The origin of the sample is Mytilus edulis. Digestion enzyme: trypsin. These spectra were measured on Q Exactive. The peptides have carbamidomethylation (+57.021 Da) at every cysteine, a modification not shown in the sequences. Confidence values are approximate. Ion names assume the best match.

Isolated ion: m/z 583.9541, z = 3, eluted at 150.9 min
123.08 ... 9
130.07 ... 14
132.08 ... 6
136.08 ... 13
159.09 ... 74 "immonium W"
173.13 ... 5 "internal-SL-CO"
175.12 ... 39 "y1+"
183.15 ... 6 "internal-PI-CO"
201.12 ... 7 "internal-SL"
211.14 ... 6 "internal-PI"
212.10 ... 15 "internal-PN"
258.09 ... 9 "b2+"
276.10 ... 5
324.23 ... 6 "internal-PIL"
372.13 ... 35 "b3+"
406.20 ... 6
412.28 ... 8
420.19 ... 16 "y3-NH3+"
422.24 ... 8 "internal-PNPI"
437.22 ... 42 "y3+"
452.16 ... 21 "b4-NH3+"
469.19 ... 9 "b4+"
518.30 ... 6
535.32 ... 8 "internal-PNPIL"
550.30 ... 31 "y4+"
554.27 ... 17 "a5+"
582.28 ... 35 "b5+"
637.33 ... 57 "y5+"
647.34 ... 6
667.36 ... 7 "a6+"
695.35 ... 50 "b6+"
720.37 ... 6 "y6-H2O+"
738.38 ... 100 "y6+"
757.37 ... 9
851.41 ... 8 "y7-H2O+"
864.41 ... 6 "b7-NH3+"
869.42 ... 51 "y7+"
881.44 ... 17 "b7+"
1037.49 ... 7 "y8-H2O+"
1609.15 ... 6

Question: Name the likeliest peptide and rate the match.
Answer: {"CPNPILWMTSLFDR": "confident, 99%"}

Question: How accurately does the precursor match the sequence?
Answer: The expected m/z is 583.9532, making the error +1.5 ppm.